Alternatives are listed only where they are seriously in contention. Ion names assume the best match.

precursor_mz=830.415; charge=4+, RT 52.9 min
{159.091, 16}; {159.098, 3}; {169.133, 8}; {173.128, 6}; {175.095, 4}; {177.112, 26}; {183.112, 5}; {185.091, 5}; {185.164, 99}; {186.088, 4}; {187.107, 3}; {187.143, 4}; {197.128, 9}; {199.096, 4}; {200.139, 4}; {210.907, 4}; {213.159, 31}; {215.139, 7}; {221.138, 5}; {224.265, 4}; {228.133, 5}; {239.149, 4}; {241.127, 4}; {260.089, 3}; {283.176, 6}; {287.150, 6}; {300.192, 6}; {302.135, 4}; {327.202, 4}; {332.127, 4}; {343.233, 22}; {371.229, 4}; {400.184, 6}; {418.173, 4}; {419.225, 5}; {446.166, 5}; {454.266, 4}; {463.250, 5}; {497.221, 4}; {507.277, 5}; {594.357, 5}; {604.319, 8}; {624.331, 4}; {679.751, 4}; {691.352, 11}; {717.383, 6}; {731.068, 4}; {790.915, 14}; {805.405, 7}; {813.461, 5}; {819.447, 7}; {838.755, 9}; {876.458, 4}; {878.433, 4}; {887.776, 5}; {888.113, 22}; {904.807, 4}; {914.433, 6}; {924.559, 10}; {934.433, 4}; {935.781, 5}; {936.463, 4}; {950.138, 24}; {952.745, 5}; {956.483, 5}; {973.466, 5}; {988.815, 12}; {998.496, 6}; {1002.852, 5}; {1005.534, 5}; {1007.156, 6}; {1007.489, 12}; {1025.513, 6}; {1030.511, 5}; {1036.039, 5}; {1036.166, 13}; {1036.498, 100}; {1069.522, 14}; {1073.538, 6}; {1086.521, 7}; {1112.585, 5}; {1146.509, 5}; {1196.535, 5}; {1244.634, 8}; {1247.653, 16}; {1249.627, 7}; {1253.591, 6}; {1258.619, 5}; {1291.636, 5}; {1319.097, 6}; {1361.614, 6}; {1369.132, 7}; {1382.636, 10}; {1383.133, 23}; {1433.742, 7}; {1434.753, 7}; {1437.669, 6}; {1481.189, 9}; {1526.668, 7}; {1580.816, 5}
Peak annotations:
343.233,y3 +PVK
924.559,y8
1247.653,y10 +C(+57.02)Y
624.331,y10^2
1433.742,y12 +SV
717.383,y12^2
1580.816,y13 +F
790.915,y13^2
838.755,y22^3
887.776,y23^3 +F
1007.156,y26^3 +GDW
1036.166,y27^3 +S
213.159,b2 +LV
300.192,b3 +S
1036.498,b19^2
454.266,y4-NH3
327.202,y6-H2O^2
934.433,b17-H2O^2
185.164,a2
169.133,int(PV-CO)
187.107,int(VS)
197.128,int(PV)
260.089,int(SGD)
446.166,int(SGDW)
159.091,Imm-W
1007.489,y26^3 iso1
1434.753,y12 iso1
Assignment: LVSGDWFTSRTSAC(+57.02)GLFSVC(+57.02)YPRVTQPVK 90%
Mods: carbamidomethylation on C14 and carbamidomethylation on C20
Calculated mass: 3317.6325 Da
Bond coverage: 9 of 28
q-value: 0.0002
Protein: Serine/threonine-protein phosphatase PP2A 65 kDa regulatory subunit (Pp2A-29B, P36179)
Order taken from the database: L1-V2, G4-W6, T8-L16, S18-V19, C20-Y21, P22-Q26, P27-K29

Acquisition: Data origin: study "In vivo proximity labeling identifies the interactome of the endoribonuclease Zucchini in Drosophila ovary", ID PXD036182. Organism: Drosophila melanogaster. Recorded for this sample: material: ovary; extract: streptavidin-enriched biotinylated peptides. Proteolysis was carried out with trypsin. The measurements used Orbitrap Eclipse as the mass spectrometer and HCD for fragmentation.